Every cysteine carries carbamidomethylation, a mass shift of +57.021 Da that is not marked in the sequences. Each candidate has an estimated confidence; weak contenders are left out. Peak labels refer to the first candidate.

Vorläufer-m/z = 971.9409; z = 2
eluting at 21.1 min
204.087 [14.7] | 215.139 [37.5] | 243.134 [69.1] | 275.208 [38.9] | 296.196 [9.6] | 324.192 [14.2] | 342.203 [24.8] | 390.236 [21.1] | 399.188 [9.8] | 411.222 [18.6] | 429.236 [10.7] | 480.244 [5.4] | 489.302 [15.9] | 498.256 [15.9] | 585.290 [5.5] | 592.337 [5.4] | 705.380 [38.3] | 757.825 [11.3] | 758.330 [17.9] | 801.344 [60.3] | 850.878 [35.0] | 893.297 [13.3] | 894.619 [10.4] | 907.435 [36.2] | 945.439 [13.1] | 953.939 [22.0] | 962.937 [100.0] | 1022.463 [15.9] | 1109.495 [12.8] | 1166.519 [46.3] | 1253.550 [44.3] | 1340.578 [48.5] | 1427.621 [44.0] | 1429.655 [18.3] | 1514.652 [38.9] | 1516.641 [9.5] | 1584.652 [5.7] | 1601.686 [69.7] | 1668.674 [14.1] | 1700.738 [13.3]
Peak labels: a2 215.139, b2 243.134, y2 275.208, b3-H2O 324.192, b3 342.203, y3 390.236, b4-H2O 411.222, b4 429.236, y4 489.302, b5-H2O 498.256, b6-H2O 585.290, y6 705.380, y15^2+ 757.825, y15^2+ iso1 758.330, y16^2+ 801.344, y17^2+ 850.878, y8 907.435, precursor-H2O^2+ 962.937, y9 1022.463, y10 1109.495, y11 1166.519, y12 1253.550, y13 1340.578, y14 1427.621, y15 1514.652, y16-NH3 1584.652, y16 1601.686, b17 1668.674, y17 1700.738
Matches:
1. ELVSSSSSGSDSDSEVDKK - 0.99
Formula: C76H127N21O38 | Calculated monoisotopic mass: 1941.8651 Da | Error: +1.1 ppm | Bonds covered: 14 of 18 | Neutral mass: 1941.867 Da

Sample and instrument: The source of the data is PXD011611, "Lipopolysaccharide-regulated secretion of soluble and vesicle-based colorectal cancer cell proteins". The sample material stems from Homo sapiens. Sample details: health: colorectal cancer. The digest was prepared with trypsin. The instrument was Q Exactive, and the fragmentation method was HCD.